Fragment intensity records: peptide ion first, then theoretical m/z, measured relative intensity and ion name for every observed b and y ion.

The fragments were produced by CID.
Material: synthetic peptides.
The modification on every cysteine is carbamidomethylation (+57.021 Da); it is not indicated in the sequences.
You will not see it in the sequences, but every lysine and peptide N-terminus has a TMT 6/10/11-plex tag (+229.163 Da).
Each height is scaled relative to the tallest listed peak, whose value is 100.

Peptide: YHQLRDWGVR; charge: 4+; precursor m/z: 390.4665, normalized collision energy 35
175.119=8.4 y1
259.148=1.2 y4^2
265.650=54.2 b2^2
274.187=20.5 y2
309.850=6.0 b5^3
329.679=32.5 b3^2
331.209=21.7 y3
343.858=7.2 y8^3
348.193=100.0 b6^3
393.234=20.5 b1
394.712=7.2 y6^2
410.219=3.6 b7^3
429.226=4.8 b8^3
451.254=60.3 y7^2
462.249=8.4 b9^3
464.272=2.4 b5^2
515.283=92.8 y8^2
517.288=41.0 y4
521.785=3.6 b6^2
530.292=42.2 b2
614.825=1.2 b7^2
632.315=2.4 y5
643.336=2.4 b8^2

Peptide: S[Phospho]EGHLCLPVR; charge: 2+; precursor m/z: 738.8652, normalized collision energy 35
371.240=29.0 y3
397.169=7.0 b1
417.191=1.0 b5^2
447.753=2.0 y7^2
484.324=21.0 y4
497.207=2.0 b6^2
526.211=7.0 b2
553.749=4.0 b7^2
583.233=7.0 b3
602.275=17.0 b8^2
644.355=100.0 y5
651.809=7.0 b9^2
720.292=28.0 b4
757.439=24.0 y6
833.376=14.0 b5
894.498=12.0 y7
951.519=40.0 y8
993.406=11.0 b6
1080.562=24.0 y9
1106.490=24.0 b7
1203.543=17.0 b8
1302.611=13.0 b9

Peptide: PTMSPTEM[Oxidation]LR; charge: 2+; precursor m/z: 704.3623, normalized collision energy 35
559.311=66.7 b3
646.343=66.7 b4
849.413=33.3 y7
973.486=100.0 b7

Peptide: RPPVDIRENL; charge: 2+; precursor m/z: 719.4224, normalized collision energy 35
386.271=13.0 b1
397.740=4.0 b5^2
531.289=8.0 y4
532.332=5.0 b7^2
596.854=2.0 b8^2
644.373=100.0 y5
679.445=1.0 b4
794.472=95.0 b5
1052.573=24.0 y9

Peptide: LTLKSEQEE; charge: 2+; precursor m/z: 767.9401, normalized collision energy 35
343.254=13.0 b1
444.302=16.0 b2
457.826=20.0 b4^2
501.342=9.0 b5^2
557.386=9.0 b3
565.863=56.0 b6^2
621.236=2.0 y5
629.892=50.0 b7^2
694.414=100.0 b8^2
914.644=6.0 b4
978.494=17.0 y6
1001.676=4.0 b5
1091.578=15.0 y7
1130.719=9.0 b6
1192.626=37.0 y8
1258.777=2.0 b7

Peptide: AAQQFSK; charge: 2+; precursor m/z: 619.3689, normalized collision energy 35
301.207=29.0 b1
372.244=21.0 b2
376.276=100.0 y1
463.308=30.0 y2
469.269=2.0 y6^2
500.303=42.0 b3
628.362=21.0 b4
738.435=24.0 y4
775.430=18.0 b5
862.462=65.0 b6
866.493=21.0 y5
937.530=36.0 y6

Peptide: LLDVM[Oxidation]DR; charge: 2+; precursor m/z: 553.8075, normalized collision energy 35
175.119=14.3 y1
343.254=7.1 b1
536.250=71.4 y4
571.365=100.0 b3
764.361=7.1 y6
932.496=21.4 b6

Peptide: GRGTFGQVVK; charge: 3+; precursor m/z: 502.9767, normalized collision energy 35
222.150=3.7 b2^2
238.176=2.4 y2^2
250.661=1.2 b3^2
287.192=6.1 b1
301.185=3.7 b4^2
351.739=1.2 y4^2
374.719=3.7 b5^2
376.276=67.1 y1
380.250=3.7 y5^2
403.230=13.4 b6^2
443.293=3.7 b2
453.784=31.7 y6^2
467.259=73.2 b7^2
475.344=100.0 y2
516.793=20.7 b8^2
532.819=1.2 y8^2
566.327=37.8 b9^2
574.413=40.2 y3
601.362=2.4 b4
610.869=7.3 y9^2
702.471=4.9 y4
748.430=2.4 b5
759.493=7.3 y5
805.452=3.7 b6
906.561=2.4 y6
933.510=8.5 b7
1032.579=3.7 b8
1064.630=1.2 y8
1131.647=3.7 b9

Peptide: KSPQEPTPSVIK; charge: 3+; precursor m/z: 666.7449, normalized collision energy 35
294.718=2.0 y3^2
338.234=3.0 y4^2
376.276=17.0 y1
386.760=13.0 y5^2
437.284=8.0 y6^2
450.289=20.0 b4^2
489.360=23.0 y2
514.811=100.0 b5^2
563.337=15.0 b6^2
587.428=5.0 b1
588.428=11.0 y3
614.361=71.0 y9^2
674.460=4.0 b2
675.460=9.0 y4
706.403=5.0 y11^2
771.513=2.0 b3
772.513=53.0 y5
811.980=4.0 b11^2
873.561=6.0 y6
899.571=5.0 b4
970.613=33.0 y7
1028.614=18.0 b5
1099.656=2.0 y8
1226.714=5.0 b7
1227.715=3.0 y9
1324.767=1.0 y10

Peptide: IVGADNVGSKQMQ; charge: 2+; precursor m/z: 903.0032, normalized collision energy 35
343.254=26.0 b1
442.323=21.0 b2
499.344=17.0 b3
503.781=1.0 y7^2
560.803=1.0 y8^2
570.381=13.0 b4
653.835=2.0 y10^2
685.408=85.0 b5
700.419=19.0 b10^2
731.880=5.0 y12^2
763.433=14.0 y4
764.448=93.0 b11^2
799.451=24.0 b6
829.969=100.0 b12^2
850.465=14.0 y5
907.487=7.0 y6
955.541=5.0 b8
1006.555=10.0 y7
1042.573=6.0 b9
1120.598=79.0 y8
1235.625=9.0 y9
1306.662=10.0 y10
1363.684=29.0 y11
1399.831=1.0 b10
1462.752=27.0 y12
1658.930=1.0 b12